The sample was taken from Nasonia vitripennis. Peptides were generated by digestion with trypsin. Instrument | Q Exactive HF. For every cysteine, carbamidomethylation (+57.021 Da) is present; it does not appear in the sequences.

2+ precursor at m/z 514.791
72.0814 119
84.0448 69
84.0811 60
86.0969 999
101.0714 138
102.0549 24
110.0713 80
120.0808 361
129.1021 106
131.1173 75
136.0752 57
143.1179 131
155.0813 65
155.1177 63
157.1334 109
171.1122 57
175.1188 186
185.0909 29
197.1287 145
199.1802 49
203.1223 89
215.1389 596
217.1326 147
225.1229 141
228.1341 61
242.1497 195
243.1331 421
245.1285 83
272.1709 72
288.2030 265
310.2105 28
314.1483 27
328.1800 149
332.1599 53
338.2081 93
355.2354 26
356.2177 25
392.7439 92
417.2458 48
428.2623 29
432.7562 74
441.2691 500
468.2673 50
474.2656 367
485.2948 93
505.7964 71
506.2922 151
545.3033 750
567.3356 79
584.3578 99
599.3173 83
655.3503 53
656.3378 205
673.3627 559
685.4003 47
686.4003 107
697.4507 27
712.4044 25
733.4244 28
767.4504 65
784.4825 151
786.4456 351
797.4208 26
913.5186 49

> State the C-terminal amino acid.
Arginine (R)

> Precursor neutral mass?
It is 1027.567 Da, since (m/z − 1.00728) × 2 gives that value.

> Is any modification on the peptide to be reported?
No modification to report.

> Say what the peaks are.
175.1188 -> y(1) +R, 288.2030 -> y(2) +L, 417.2458 -> y(3) +E, 474.2656 -> y(4) +G, 545.3033 -> y(5) +A, 673.3627 -> y(6) +Q, 786.4456 -> y(7) +L, 243.1331 -> b(2) +EL, 356.2177 -> b(3) +L, 655.3503 -> y(6)-H2O, 656.3378 -> y(6)-NH3, 328.1800 -> y(6)-H2O++, 225.1229 -> b(2)-H2O, 338.2081 -> b(3)-H2O, 102.0549 -> a(1), 215.1389 -> a(2), 242.1497 -> LQ internal, 355.2354 -> LLQ internal, 84.0448 -> immonium E-H2O, 86.0969 -> immonium L/I, 101.0714 -> immonium Q

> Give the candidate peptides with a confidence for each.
{"ELLQAGELR": 0.99}

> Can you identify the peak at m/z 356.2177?
The ion b(3) gives the peak at m/z 356.2177; it corresponds to the first 3 residues (ELL), charge 1+.